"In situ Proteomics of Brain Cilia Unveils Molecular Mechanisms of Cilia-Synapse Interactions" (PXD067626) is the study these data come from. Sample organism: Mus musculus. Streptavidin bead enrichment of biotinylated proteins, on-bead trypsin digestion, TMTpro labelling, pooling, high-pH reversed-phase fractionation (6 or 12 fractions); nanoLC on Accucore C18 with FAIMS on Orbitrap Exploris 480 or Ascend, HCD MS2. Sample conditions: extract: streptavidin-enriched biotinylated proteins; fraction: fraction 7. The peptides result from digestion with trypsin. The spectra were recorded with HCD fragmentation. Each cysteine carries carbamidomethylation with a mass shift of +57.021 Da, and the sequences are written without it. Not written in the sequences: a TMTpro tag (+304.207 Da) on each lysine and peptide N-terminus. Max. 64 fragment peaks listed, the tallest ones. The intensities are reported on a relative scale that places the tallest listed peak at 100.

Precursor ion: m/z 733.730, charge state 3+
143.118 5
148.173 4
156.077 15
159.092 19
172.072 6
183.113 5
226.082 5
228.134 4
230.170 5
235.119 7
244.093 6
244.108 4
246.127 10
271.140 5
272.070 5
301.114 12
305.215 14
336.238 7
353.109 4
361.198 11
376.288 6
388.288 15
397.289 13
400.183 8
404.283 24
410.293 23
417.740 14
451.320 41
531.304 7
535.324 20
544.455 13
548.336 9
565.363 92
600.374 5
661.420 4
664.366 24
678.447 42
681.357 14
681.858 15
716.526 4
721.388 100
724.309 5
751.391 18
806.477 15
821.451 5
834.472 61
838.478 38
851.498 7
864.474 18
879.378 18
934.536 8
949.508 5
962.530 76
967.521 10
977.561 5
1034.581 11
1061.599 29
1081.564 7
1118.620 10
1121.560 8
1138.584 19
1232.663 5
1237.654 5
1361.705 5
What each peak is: [(451.320, "y1"), (565.363, "y2"), (678.447, "y3"), (838.478, "y4"), (967.521, "y5"), (1081.564, "y6"), (1138.584, "y7"), (1237.654, "y8"), (404.283, "b1"), (535.324, "b2"), (664.366, "b3"), (721.388, "b4"), (834.472, "b5"), (962.530, "b6"), (1061.599, "b7"), (1118.620, "b8"), (1232.663, "b9"), (1361.705, "b10"), (548.336, "y2-NH3"), (661.420, "y3-NH3"), (821.451, "y4-NH3"), (949.508, "y5-H2O"), (1121.560, "y7-NH3"), (376.288, "a1"), (806.477, "a5"), (934.536, "a6"), (172.072, "internal GN"), (226.082, "internal NE-H2O"), (228.134, "internal QV"), (244.093, "internal NE"), (271.140, "internal VGN"), (301.114, "internal GNE"), (400.183, "internal VGNE"), (305.215, "intact tag")]
Call: VMEGLQVGNECLNK
Confidence: firm, 99%
PTMs: only the fixed ones
Elemental formula: C81[13C]14H161N21[15N]4O29S2
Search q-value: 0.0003
From protein: Charged multivesicular body protein 6 (Chmp6, P0C0A3)
Location: 100-113
Taxon: Mus musculus
Order not fixed by the main ion series: none